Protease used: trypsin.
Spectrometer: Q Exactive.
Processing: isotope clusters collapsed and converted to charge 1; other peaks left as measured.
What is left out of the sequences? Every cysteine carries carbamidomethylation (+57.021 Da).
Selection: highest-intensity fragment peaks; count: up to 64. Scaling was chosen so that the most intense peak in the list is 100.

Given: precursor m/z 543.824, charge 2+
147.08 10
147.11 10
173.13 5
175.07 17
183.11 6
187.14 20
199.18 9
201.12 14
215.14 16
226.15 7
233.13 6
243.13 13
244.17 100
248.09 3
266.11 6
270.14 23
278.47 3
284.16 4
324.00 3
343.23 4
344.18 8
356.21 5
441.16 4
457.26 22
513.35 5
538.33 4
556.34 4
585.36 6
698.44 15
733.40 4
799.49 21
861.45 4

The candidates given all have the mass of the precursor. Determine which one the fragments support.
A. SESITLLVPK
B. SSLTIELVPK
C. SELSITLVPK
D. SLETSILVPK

The answer is B.

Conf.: almost certain
Assignments: a2 = 147.08, y1 = 147.11, internal-SL-CO = 173.13, b2 = 175.07, internal-SL-H2O = 183.11, internal-LT-CO = 187.14, internal-SL = 201.12, internal-LT = 215.14, y2-H2O = 226.15, internal-IE = 243.13, y2 = 244.17, b3-H2O = 270.14, y3 = 343.23, internal-TIE = 344.18, internal-LTIE = 457.26, y5 = 585.36, y6 = 698.44, y7 = 799.49